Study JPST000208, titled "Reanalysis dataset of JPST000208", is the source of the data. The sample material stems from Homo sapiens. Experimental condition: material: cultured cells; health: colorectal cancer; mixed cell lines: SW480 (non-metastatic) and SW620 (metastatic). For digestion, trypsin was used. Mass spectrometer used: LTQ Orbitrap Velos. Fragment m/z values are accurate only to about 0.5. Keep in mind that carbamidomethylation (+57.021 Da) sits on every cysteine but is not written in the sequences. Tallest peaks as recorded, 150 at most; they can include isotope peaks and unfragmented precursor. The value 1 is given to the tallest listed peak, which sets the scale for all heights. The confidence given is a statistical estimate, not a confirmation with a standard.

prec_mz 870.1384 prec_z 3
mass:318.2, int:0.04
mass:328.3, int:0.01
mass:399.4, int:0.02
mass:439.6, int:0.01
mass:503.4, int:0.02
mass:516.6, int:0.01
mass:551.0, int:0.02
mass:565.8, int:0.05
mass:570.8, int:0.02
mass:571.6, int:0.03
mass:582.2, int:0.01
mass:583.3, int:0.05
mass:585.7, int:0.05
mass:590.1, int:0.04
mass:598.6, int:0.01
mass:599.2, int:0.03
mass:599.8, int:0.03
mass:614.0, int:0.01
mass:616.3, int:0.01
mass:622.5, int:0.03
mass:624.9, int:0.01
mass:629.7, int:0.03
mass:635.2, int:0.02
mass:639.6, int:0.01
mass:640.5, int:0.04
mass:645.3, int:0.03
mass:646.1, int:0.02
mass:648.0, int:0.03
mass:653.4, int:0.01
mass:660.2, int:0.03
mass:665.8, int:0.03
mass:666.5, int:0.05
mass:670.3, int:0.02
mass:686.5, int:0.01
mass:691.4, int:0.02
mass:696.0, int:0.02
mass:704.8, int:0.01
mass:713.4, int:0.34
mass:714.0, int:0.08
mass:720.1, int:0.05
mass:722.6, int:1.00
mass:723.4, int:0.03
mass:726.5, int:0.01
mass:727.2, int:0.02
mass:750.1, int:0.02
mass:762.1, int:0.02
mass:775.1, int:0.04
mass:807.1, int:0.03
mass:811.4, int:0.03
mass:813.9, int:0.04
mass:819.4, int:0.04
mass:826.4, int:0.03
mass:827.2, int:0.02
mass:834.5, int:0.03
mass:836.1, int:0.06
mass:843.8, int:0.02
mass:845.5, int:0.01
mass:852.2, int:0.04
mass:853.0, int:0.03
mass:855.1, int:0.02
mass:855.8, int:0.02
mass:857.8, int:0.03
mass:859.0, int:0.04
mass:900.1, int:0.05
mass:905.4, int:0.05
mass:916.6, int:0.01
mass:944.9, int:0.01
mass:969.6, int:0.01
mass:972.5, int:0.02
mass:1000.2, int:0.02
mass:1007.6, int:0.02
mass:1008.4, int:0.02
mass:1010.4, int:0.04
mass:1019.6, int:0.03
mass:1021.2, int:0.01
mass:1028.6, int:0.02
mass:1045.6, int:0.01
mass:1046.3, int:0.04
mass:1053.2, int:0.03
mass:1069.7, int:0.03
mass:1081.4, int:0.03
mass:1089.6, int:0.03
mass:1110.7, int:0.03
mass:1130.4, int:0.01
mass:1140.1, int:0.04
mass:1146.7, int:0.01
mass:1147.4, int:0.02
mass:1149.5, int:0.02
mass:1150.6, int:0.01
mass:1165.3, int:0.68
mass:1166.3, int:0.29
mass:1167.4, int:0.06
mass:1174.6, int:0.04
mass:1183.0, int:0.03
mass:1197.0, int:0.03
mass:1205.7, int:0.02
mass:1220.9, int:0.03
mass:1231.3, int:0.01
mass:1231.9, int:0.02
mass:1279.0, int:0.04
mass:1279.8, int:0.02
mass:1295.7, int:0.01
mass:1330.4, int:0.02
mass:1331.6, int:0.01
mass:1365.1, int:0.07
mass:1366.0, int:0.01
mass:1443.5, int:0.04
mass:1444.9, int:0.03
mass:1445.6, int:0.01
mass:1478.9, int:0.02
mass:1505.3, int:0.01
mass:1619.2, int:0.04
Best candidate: KKNVEPFTSVLSLPYPFASEINK, 99%
Calculated monoisotopic mass: 2607.3948 Da
Precursor mass error: -0.6 ppm
Intensity explained: 51%
Bonds covered: 6 of 22
From protein: Large ribosomal subunit protein uL1m (MRPL1, Q9BYD6)
Observed mass: 2607.393 Da
Order not fixed by the main ion series: K1-E5, P6-S12, P14-Y15, P16-A18, S19-I21, N22-K23
Annotation:
- 590.1: y5
- 905.4: y8
- 1165.3: y10
- 599.2: b5
- 1330.4: b12
- 665.8: b12^2+
- 722.6: b13^2+
- 852.2: b15^2+
- 1174.6: b21^2+
- 1147.4: y10-18
- 713.4: b13-18^2+
- 1166.3: y10 M+1
- 1331.6: b12 M+1